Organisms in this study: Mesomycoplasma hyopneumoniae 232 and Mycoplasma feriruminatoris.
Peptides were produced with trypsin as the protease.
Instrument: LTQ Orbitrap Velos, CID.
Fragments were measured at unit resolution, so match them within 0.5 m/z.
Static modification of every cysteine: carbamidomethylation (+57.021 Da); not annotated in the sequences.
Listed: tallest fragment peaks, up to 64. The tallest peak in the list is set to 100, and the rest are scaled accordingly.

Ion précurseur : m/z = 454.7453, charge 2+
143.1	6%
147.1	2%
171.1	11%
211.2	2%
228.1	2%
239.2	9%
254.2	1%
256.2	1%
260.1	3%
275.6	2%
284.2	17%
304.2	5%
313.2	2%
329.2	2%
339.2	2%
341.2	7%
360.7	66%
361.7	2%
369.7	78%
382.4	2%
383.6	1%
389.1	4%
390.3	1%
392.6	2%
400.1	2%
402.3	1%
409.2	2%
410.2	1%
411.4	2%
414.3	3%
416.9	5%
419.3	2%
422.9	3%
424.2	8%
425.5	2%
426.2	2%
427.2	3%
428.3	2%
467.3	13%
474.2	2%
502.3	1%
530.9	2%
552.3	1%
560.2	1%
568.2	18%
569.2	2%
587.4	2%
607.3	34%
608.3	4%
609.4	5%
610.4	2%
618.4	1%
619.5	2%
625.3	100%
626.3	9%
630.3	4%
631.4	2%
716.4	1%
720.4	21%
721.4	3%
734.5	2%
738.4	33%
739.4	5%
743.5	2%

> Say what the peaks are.
143.1: a2
171.1: b2
284.2: b3
304.2: y2
341.2: b4
360.7: y6-H2O++
369.7: y6++
414.3: a5
424.2: b5-H2O
467.3: y3
568.2: y4
569.2: y4 isotope
625.3: y5
626.3: y5 isotope
720.4: y6-H2O
738.4: y6
739.4: y6 isotope

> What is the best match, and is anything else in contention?
GLIGTYER (99%)

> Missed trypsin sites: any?
Missed sites: 0.

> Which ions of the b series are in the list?
b2, b3 and b4.